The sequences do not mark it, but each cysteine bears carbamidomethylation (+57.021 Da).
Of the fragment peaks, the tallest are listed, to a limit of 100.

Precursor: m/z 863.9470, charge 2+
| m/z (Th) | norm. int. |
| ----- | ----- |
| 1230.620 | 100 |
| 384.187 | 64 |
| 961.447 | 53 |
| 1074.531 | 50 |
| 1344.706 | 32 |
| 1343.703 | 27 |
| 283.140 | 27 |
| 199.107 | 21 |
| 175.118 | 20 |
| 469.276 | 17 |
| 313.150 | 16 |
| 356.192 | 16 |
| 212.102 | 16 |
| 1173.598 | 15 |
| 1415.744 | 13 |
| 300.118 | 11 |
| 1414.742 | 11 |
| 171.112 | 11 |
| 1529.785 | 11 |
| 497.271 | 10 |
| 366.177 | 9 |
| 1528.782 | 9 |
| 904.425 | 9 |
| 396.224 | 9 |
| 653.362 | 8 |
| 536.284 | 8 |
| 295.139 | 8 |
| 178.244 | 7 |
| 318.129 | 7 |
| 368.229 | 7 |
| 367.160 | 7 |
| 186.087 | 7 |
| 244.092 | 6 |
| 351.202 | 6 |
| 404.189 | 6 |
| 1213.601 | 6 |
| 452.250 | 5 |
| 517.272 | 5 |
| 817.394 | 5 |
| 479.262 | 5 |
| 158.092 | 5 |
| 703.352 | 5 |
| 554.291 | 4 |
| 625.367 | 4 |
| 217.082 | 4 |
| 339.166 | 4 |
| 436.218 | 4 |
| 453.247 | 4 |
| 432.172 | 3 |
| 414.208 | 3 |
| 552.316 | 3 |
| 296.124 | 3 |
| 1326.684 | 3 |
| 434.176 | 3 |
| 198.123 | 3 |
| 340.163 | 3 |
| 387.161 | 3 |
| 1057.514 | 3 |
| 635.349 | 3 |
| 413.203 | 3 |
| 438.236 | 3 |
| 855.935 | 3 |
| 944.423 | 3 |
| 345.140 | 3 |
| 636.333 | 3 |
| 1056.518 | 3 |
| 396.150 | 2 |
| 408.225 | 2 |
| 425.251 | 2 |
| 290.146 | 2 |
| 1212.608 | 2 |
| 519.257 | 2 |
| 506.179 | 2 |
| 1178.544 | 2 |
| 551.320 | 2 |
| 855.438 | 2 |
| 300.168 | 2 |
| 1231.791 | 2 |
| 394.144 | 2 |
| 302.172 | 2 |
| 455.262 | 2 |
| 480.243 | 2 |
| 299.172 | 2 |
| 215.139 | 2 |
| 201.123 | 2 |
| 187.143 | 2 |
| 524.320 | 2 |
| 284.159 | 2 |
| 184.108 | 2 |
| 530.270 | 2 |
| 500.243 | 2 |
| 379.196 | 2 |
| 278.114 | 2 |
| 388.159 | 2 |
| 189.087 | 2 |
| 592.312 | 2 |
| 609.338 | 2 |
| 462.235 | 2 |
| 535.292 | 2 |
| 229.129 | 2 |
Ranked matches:
- TPNAIGVIGSNWLNDR (prob. 99%)
Modified residues: none; Chemical formula: C75H119N23O24; Theoretical neutral mass: 1725.8798 Da; Precursor mass error: -0.2 ppm; Precursor neutral mass: 1725.879 Da; Stretches of unproven order: T1-P2
Fragment annotation:
158.092 y1-NH3+
171.112 a2+
175.118 y1+
184.108 int(PN-CO)
186.087 int(NA)
199.107 b2+
212.102 int(PN)
283.140 int(PNA)
290.146 y2+
295.139 b3-H2O+
296.124 b3-NH3+
299.172 int(NAI)
300.168 int(WL)
313.150 b3+
356.192 a4+
366.177 b4-H2O+
367.160 b4-NH3+
384.187 b4+
387.161 y3-NH3+
388.159 int(SNW)
396.224 int(PNAI)
404.189 y3+
453.247 int(PNAIG)
469.276 a5+
479.262 b5-H2O+
480.243 b5-NH3+
497.271 b5+
500.243 y4-NH3+
517.272 y4+
536.284 b6-H2O+
552.316 int(PNAIGV)
554.291 b6+
625.367 a7+
635.349 b7-H2O+
636.333 b7-NH3+
653.362 b7+
703.352 y5+
817.394 y6+
855.438 precursor-NH3++
855.935 precursor-NH3++ isotope
904.425 y7+
944.423 y8-NH3+
961.447 y8+
1056.518 y9-H2O+
1057.514 y9-NH3+
1074.531 y9+
1173.598 y10+
1212.608 y11-H2O+
1213.601 y11-NH3+
1230.620 y11+
1326.684 y12-NH3+
1343.703 y12+
1344.706 y12+ isotope
1414.742 y13+
1415.744 y13+ isotope
1528.782 y14+
1529.785 y14+ isotope

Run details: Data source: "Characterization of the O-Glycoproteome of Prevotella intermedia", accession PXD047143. Origin (species): Prevotella intermedia ATCC 25611 = DSM 20706. Peptides were generated by digestion with trypsin. The spectra were recorded on Orbitrap Fusion Lumos.